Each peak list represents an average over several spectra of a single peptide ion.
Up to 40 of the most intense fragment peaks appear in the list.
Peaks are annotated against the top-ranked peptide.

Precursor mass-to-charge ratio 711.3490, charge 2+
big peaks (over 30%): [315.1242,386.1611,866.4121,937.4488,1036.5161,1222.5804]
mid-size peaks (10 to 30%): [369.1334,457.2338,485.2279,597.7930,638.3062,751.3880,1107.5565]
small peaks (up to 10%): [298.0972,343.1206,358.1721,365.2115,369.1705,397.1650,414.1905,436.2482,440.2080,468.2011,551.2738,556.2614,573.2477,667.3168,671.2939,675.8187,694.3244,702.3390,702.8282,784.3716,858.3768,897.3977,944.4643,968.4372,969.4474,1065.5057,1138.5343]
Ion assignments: 365.2115 [y3], 436.2482 [y4], 551.2738 [y5], 638.3062 [y6], 751.3880 [y7], 866.4121 [y8], 937.4488 [y9], 1036.5161 [y10], 1107.5565 [y11], 1222.5804 [y12], 675.8187 [y13^2+], 315.1242 [b3], 386.1611 [b4], 485.2279 [b5], 556.2614 [b6], 671.2939 [b7], 784.3716 [b8], 298.0972 [b3-NH3], 369.1334 [b4-NH3], 468.2011 [b5-NH3], 358.1721 [a4], 457.2338 [a5], 702.3390 [p-H2O^2+], 702.8282 [p-NH3^2+], 414.1905 [int(QDAV)]
Interpretation: AQDAVADISDAFAK
Assignment confidence: confident
Other candidates: none found
Chemical formula: C61H96N16O23
Residues whose order the peaks leave open: F12-K14

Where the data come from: Organism(s): Zea mays. The data were collected using CID fragmentation.